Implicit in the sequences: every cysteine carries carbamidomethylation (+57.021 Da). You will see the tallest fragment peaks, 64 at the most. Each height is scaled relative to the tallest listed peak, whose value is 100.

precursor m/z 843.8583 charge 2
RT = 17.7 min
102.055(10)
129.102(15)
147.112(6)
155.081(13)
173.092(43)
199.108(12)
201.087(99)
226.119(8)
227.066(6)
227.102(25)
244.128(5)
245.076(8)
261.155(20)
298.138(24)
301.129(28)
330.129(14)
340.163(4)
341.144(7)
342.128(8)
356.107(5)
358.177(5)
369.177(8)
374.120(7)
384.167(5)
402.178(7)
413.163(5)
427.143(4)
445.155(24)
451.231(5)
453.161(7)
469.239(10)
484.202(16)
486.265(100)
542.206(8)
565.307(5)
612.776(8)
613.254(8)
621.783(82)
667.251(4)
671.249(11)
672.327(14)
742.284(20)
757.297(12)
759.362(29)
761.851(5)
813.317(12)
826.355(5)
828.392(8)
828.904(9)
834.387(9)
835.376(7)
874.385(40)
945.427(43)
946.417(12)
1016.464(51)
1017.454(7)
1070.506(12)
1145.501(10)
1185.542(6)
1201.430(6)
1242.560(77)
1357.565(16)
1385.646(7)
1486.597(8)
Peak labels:
immonium E 102.06
y1-18 129.10
y1 147.11
a2 173.09
int PE-28 199.11
b2 201.09
int PQ 226.12
int ED-18 227.07
int PE 227.10
y2-17 244.13
int ED 245.08
y2 261.16
int PEA 298.14
b3 330.13
int PQN 340.16
int EDP 342.13
int EED-18 356.11
int PEAA 369.18
int EED 374.12
int DPEA 413.16
b4-18 427.14
b4 445.16
y4-17 469.24
int PEAAD 484.20
y4 486.27
b5 542.21
y12-18^2 612.78
y12^2 621.78
b6 671.25
y6 672.33
b7 742.28
y7 759.36
b8 813.32
y8 874.39
y9 945.43
y10 1016.46
y11 1145.50
b12 1201.43
y12 1242.56
y13 1357.57
Putative peptide: AEEDPEAADSGEPQNK
Est. probability: 99%
Next best: n/a
Mods: none
Monoisotopic mass: 1685.7017 Da
Error: +0.2 ppm
Species: Homo sapiens
Order not shown by the fragments: A1-E2, G11-E12, P13-Q14

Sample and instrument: Organism: Homo sapiens. Enzymatic digestion was performed using trypsin. Fragmentation was done with HCD.